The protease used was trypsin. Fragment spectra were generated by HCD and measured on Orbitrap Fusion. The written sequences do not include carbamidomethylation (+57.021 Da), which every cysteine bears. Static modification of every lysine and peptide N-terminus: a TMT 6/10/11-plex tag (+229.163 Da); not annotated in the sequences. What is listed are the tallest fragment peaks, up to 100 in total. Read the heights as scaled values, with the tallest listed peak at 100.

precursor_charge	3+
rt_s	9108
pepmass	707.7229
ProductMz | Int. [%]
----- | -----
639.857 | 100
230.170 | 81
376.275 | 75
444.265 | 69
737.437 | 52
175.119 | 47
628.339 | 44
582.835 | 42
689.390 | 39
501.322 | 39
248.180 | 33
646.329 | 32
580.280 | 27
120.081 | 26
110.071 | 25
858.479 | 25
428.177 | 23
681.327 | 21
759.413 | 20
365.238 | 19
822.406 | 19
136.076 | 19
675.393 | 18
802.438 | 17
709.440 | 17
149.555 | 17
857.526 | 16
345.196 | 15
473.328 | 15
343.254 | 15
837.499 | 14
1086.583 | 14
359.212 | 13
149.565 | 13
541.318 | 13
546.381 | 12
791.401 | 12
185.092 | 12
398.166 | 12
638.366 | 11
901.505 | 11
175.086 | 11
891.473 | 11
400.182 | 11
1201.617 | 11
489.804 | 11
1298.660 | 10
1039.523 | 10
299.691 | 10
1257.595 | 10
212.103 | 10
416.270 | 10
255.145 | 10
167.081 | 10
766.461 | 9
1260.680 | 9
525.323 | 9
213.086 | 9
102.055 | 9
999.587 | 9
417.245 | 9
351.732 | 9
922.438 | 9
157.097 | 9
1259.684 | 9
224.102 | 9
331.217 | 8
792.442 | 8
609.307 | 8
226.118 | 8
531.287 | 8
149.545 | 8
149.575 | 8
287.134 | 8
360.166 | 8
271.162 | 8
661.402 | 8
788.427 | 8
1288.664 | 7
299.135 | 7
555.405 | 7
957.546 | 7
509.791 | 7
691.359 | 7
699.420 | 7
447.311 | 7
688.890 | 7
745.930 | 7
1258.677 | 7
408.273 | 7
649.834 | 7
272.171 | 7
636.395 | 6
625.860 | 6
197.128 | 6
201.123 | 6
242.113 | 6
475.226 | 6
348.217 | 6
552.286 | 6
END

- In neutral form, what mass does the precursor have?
  That works out to 2120.147 Da: (m/z − 1.00728) × 3.

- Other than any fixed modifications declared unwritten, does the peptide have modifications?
  None.

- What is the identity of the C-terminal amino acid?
  R (arginine).

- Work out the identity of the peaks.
  102.055 immonium E, 136.076 immonium Y, 175.119 y1, 224.102 PSG-H2O internal, 230.170 whole tag, 242.113 PSG internal, 255.145 y2-NH3, 272.171 y2, 299.135 PSGG internal, 345.196 b1, 416.270 a2, 428.177 PSGGE internal, 444.265 b2, 541.318 b3, 638.366 b4, 646.329 y5, 709.440 a5, 737.437 b5, 759.413 y6, 858.479 y7, 957.546 y8, 1086.583 y9

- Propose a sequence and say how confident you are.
    DVPPVPSGGEVVLPNYPR 99%

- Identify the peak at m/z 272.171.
  The annotation at m/z 272.171 is y2, which stands for the last 2 residues (PR), charge 1+.

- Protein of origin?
  Nidogen-2 (NID2, A0A8D1KR58), residues 450 to 467 (not unique: other genes encoding it, 2).

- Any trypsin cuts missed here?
  Zero.